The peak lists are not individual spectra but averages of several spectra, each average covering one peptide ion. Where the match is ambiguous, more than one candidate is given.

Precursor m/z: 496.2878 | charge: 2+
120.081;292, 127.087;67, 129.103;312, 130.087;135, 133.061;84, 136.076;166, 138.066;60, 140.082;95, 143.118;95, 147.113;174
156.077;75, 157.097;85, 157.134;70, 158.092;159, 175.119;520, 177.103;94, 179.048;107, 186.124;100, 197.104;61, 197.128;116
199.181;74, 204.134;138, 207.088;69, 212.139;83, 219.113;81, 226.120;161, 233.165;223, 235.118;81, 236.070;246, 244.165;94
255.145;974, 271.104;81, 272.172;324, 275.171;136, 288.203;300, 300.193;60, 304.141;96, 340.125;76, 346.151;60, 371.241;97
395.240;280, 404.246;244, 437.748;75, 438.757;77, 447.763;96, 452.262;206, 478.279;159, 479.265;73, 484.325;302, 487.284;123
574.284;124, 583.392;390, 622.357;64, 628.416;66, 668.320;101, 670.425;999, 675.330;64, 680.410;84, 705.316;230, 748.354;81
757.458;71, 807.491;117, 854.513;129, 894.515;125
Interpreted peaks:
175.119  y_1
272.172  y_2
371.241  y_3
484.325  y_4
583.392  y_5
670.425  y_6
807.491  y_7
404.246  y_7++
894.515  y_8
447.763  y_8++
158.092  y_1-NH3
255.145  y_2-NH3
395.240  y_7-H2O++
438.757  y_8-H2O++
304.141  b_3-H2O
157.097  a_2
487.284  precursor-H2O++
197.128  int(VP)
300.193  int(SVI)
Best match: PSHSVIVPR - high, 99%
Molecular formula: C44H74N14O12; Calculated mass: 990.5611 Da; Backbone bonds with an ion: 8 of 8; Species: Escherichia coli; Order not fixed by the main ion series: none

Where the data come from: Species of origin: Escherichia coli. Fragmentation = HCD.